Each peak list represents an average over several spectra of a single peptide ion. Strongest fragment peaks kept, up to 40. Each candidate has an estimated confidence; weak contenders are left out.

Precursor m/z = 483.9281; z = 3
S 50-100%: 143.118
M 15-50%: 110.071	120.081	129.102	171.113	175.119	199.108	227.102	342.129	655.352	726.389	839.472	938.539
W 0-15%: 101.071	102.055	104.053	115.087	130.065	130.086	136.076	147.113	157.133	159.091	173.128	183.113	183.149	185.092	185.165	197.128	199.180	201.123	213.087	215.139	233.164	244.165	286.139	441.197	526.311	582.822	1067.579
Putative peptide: GLDPEVIAEITHR
How sure: very strong, 99%
Modified residues: none
Chemical formula: C63H104N18O21
Monoisotopic mass: 1448.7623 Da
Intensity explained: 71%
Bond coverage: 9 of 12
Protein match: Inner membrane ABC transporter permease protein YejB (yejB, P0AFU0)
Protein positions: 80-92
Organism: Escherichia coli
Order taken from the database: G1-L2, I10-H12
Explained peaks: {"immonium E": 102.055, "immonium H": 110.071, "a2": 143.118, "b2": 171.113, "y1": 175.119, "int DP-28": 185.092, "int IT-18": 197.128, "int PE-28": 199.108, "int DP": 213.087, "int IT": 215.139, "int PE": 227.102, "b3": 286.139, "int DPE": 342.129, "int DPEV": 441.197, "y4": 526.311, "y10^2": 582.822, "y5": 655.352, "y6": 726.389, "y7": 839.472, "y8": 938.539, "y9": 1067.579}

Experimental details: Sample: Escherichia coli. Fragmentation was done with HCD.